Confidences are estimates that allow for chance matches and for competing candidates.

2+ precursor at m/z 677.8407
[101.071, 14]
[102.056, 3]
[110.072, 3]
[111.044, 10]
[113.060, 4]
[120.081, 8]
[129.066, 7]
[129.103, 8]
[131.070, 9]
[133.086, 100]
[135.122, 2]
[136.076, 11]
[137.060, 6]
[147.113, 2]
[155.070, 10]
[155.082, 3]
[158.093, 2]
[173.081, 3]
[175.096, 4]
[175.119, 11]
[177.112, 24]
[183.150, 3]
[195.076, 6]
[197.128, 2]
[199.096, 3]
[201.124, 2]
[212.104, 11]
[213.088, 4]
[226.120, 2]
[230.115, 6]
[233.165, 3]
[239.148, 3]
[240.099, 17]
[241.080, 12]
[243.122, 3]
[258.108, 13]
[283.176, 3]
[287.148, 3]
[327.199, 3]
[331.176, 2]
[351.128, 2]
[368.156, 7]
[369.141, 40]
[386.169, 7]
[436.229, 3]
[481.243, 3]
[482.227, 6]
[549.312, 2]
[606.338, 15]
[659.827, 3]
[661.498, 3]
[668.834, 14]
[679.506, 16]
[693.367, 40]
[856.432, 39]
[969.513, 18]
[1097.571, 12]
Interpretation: QEQLYSGLFNR
ID confidence: 0.99
Modifications: none
Calculated mass: 1353.6677 Da
Matched intensity: 53%
Cleavages seen: 8 of 10
Source protein: SWI/SNF-related matrix-associated actin-dependent regulator of chromatin subfamily A containing DEAD/H box 1 (Smarcad1, Q04692)
Protein positions: 742-752
Species: Mus musculus
Peak annotations:
m/z 101.071: a1+
m/z 102.056: imm E
m/z 120.081: imm F
m/z 136.076: imm Y
m/z 158.093: y1-NH3+
m/z 175.119: y1+
m/z 230.115: a2+
m/z 240.099: b2-H2O+
m/z 241.080: b2-NH3+
m/z 258.108: b2+
m/z 368.156: b3-H2O+
m/z 369.141: b3-NH3+
m/z 386.169: b3+
m/z 436.229: y3+
m/z 481.243: b4-H2O+
m/z 482.227: b4-NH3+
m/z 549.312: y4+
m/z 606.338: y5+
m/z 668.834: precursor-H2O++
m/z 693.367: y6+
m/z 856.432: y7+
m/z 969.513: y8+
m/z 1097.571: y9+

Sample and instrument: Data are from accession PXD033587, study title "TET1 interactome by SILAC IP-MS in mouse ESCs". Species of origin: Mus musculus. Sample conditions: material: embryonic stem cells; silac mix: Tet1 FLAG IP (light) vs empty vector IP (heavy). enzyme=trypsin. Precursors were fragmented using HCD; instrument: LTQ Orbitrap Velos.